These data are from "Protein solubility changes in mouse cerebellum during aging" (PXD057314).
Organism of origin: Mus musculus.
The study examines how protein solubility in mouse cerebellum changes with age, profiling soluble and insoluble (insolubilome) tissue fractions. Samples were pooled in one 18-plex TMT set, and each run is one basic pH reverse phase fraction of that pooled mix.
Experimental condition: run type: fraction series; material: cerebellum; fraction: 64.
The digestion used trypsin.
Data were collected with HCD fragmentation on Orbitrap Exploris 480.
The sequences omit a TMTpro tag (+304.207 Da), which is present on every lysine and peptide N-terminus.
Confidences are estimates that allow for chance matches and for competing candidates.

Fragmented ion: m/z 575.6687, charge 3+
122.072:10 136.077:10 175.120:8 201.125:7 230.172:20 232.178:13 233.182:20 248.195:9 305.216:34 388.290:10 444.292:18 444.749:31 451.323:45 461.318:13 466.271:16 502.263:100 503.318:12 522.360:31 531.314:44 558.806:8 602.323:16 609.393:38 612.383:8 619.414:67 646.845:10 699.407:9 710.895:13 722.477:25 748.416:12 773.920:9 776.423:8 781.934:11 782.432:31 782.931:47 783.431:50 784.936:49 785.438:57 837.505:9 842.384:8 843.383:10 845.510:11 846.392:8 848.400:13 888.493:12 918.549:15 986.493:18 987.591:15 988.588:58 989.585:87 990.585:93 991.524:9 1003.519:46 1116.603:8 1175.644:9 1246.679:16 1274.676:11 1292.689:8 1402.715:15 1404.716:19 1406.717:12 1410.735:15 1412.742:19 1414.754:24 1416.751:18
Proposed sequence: RPASGDDLSAK [near certain, 99%]
Modified residues: only the fixed ones
Chemical formula: C61[13C]14H127N17[15N]4O24
Calculated monoisotopic mass: 1723.9714 Da
Share of listed intensity explained: 31%
Backbone bonds with an ion: 6 of 10
Species: Mus musculus
Observed mass: 1723.984 Da
Residues whose order the peaks leave open: P2-D6
Marked peaks:
122.072 10 unassigned
136.077 10 unassigned
175.120 8 unassigned
201.125 7 unassigned
230.172 20 unassigned
232.178 13 unassigned
233.182 20 unassigned
248.195 9 unassigned
305.216 34 whole tag
388.290 10 unassigned
444.292 18 unassigned
444.749 31 b6++
451.323 45 y1
461.318 13 b1
466.271 16 unassigned
502.263 100 b7++
503.318 12 unassigned
522.360 31 y2
531.314 44 unassigned
558.806 8 b8++
602.323 16 b9++
609.393 38 y3
612.383 8 b3-NH3
619.414 67 unassigned
646.845 10 unassigned
699.407 9 unassigned
710.895 13 unassigned
722.477 25 y4
748.416 12 unassigned
773.920 9 unassigned
776.423 8 unassigned
781.934 11 unassigned
782.432 31 unassigned
782.931 47 unassigned
783.431 50 unassigned
784.936 49 unassigned
785.438 57 unassigned
837.505 9 y5
842.384 8 unassigned
843.383 10 unassigned
845.510 11 unassigned
846.392 8 unassigned
848.400 13 unassigned
888.493 12 b6
918.549 15 unassigned
986.493 18 b7-NH3
987.591 15 unassigned
988.588 58 unassigned
989.585 87 unassigned
990.585 93 unassigned
991.524 9 unassigned
1003.519 46 b7
1116.603 8 b8
1175.644 9 unassigned
1246.679 16 a10
1274.676 11 b10
1292.689 8 unassigned
1402.715 15 unassigned
1404.716 19 unassigned
1406.717 12 unassigned
1410.735 15 unassigned
1412.742 19 unassigned
1414.754 24 unassigned
1416.751 18 unassigned